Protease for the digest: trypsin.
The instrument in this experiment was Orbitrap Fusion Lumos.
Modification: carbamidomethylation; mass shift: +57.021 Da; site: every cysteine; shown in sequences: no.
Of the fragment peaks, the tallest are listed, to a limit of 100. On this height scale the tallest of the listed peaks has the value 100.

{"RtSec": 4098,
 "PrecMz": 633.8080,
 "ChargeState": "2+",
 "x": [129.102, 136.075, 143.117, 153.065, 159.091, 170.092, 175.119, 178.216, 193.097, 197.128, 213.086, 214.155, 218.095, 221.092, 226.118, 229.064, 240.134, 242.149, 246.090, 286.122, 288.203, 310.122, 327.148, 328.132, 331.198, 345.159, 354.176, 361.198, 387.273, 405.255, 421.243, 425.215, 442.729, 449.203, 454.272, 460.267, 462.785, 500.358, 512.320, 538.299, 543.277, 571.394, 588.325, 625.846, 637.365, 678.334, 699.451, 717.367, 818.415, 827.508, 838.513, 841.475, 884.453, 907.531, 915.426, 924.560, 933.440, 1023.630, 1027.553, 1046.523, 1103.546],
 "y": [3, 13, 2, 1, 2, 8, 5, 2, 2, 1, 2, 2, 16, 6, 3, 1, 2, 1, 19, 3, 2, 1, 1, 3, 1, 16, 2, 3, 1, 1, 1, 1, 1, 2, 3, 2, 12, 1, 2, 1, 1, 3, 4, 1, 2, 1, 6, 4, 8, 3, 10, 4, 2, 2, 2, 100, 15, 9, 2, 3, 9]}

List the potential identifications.
YGLDTEQVWR
Estimated confidence: very strong
Other contenders: none close

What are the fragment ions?
Y immonium	136.075
W immonium	159.091
y1	175.119
a2	193.097
b2	221.092
y2	361.198
b4	449.203
y3	460.267
y9-H2O^2	543.277
y4	588.325
y5	717.367
y6	818.415
y7-H2O	915.426
y7	933.440
y8	1046.523
y9	1103.546

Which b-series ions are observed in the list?
b2 and b4.

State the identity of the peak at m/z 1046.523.
What appears at m/z 1046.523 is y8, namely the last 8 residues (LDTEQVWR), charge 1+.

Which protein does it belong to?
GATOR2 complex protein MIOS (MIOS, Q9NXC5), residues 402 to 411.